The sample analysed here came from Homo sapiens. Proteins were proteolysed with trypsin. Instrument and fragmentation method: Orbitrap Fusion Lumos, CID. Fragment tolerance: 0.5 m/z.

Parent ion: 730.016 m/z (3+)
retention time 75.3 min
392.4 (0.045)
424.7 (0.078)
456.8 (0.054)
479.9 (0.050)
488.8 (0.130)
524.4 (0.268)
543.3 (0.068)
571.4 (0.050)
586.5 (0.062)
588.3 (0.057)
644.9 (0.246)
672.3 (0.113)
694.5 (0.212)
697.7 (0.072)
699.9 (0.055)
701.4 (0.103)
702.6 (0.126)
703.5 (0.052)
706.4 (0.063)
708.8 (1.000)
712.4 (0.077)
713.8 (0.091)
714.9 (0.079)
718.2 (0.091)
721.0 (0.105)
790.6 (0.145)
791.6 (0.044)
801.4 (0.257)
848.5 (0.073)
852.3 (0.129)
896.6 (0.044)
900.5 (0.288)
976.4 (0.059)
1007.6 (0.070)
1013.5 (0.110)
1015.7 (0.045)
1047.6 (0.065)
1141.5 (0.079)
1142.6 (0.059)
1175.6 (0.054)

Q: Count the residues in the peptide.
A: 16 residues in total.

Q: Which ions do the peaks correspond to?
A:
488.8 → b6++
524.4 → b7++
543.3 → y4
571.4 → y9++
586.5 → b3
588.3 → b8++
644.9 → b9++
672.3 → y5
694.5 → b10++
701.4 → b4
801.4 → y6
848.5 → b5
900.5 → y7
976.4 → b6
1007.6 → b15++
1013.5 → y8
1047.6 → b7
1141.5 → y9
1142.6 → y9 isotope
1175.6 → b8

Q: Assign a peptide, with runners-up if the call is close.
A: (tmt)-ELNDM(ox)QAQLVEEC(cam)AHR (almost certain)

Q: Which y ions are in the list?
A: y4, y5, y6, y7, y8 and y9.

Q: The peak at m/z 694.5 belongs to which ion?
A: What appears at m/z 694.5 is b10++, namely the first 10 residues (ELNDMQAQLV), charge 2+.

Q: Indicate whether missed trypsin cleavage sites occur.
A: None.